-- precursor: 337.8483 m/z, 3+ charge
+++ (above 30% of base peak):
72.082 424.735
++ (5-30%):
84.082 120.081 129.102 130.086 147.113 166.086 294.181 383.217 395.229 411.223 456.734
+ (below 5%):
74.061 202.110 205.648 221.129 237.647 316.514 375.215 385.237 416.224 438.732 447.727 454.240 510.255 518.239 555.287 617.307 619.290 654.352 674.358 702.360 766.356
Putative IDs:
1. VM[Oxidation]RVDTFK - 99%
Modified residues: oxidation on M2; Chemical formula: C44H74N12O13S; Theoretical neutral mass: 1010.5219 Da; Share of listed intensity explained: 86%; Backbone bonds with an ion: 7 of 7; Neutral mass: 1010.523 Da; Residues the ladder does not order: none
Ion assignments:
72.082: Imm-V
74.061: y1^2
84.082: Imm-K-NH3
120.081: Imm-F
129.102: y1-H2O
130.086: y1-NH3
147.113: y1
202.110: b3^2
294.181: y2
316.514: precursor-CH4SO^3
375.215: a3
383.217: y6^2
395.229: y3
424.735: y7-CH4SO^2
447.727: y7-H2O^2
456.734: y7^2
510.255: y4
518.239: M[Oxidation]RVD internal
617.307: b5

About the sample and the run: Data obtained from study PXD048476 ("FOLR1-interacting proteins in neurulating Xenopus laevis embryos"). The sample analysed here came from Xenopus laevis. Proteins were proteolysed with trypsin. Source instrument: Q Exactive.